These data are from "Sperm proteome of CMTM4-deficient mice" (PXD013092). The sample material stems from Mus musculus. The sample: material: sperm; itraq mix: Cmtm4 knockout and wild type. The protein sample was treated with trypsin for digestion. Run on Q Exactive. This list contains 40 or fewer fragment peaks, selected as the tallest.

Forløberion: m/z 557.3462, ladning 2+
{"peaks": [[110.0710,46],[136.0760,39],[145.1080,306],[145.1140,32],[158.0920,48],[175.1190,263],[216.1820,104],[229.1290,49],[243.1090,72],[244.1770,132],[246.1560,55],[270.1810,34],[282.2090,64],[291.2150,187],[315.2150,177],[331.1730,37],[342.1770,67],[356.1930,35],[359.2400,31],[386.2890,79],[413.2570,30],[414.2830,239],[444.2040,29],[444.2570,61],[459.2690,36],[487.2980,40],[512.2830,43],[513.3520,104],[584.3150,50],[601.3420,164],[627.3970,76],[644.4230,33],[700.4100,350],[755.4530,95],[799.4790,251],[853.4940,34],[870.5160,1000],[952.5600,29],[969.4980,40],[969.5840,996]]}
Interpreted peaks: 145.1080 [cleaved tag] | 158.0920 [y1-NH3] | 175.1190 [y1] | 216.1820 [a1] | 229.1290 [y2-NH3] | 243.1090 [internal NQ] | 244.1770 [b1] | 246.1560 [y2] | 270.1810 [internal AVV] | 315.2150 [b2] | 342.1770 [internal VNQ] | 356.1930 [internal NQI] | 359.2400 [y3] | 386.2890 [a3] | 414.2830 [b3] | 487.2980 [y4] | 513.3520 [b4] | 584.3150 [y5-NH3] | 601.3420 [y5] | 627.3970 [b5] | 700.4100 [y6] | 755.4530 [b6] | 799.4790 [y7] | 853.4940 [y8-NH3] | 870.5160 [y8]
First choice: (+144.10)-VAVVNQIAR
Conf.: 99%
Modifications: an iTRAQ 4-plex tag on the N-terminus
Formula: C46[13C]3H88N15[15N]O13
Monoisotopic mass: 1112.6788 Da
Precursor mass error: -0.8 ppm
Bond coverage: 8 of 8
Source protein: Spectrin beta chain, non-erythrocytic 1 (Sptbn1, Q62261)
Protein positions: 905-913
Organism: Mus musculus
Neutral mass: 1112.678 Da